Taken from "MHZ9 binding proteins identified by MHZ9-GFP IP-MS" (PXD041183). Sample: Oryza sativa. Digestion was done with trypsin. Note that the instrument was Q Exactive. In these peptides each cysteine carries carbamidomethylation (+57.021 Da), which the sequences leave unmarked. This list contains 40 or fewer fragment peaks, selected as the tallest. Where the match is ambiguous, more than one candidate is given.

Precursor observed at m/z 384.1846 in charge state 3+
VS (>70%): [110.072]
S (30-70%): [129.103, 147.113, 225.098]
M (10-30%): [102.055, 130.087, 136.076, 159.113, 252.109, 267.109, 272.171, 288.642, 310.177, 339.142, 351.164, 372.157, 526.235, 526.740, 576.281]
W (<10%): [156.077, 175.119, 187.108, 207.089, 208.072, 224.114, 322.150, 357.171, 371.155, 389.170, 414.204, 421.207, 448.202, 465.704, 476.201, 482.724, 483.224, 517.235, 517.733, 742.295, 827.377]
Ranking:
1. VSHNHHEYK, probability 99%
Precursor mass error: +0.4 ppm; Intensity explained: 85%; Bonds covered: 7 of 8; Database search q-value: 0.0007; Protein match: H+-exporting ATPase (Os01g0659200, A2ZW71); Location: 103-111; Organism: Oryza sativa; Residues whose order the peaks leave open: H6-E7
Matched peaks:
y(1) 147.113
y(2) 310.177
y(4) 576.281
y(4) 2+ 288.642
y(5) 2+ 357.171
y(6) 827.377
y(7) 2+ 482.724
y(7) 3+ 322.150
y(8) 2+ 526.235
y(8) 3+ 351.164
b(2) 187.108
y(1)-H2O 129.103
y(1)-NH3 130.087
y(3)-H2O 421.207
y(8)-H2O 2+ 517.235
y(8)-NH3 2+ 517.733
a(2) 159.113
int SH-H2O 207.089
int HN-CO 224.114
int SH 225.098
int HN 252.109
int HE 267.109
int SHN 339.142
int HNH 389.170
int SHNH 476.201
immonium E 102.055
immonium H 110.072
immonium Y 136.076
y(8) 2+ isotope 526.740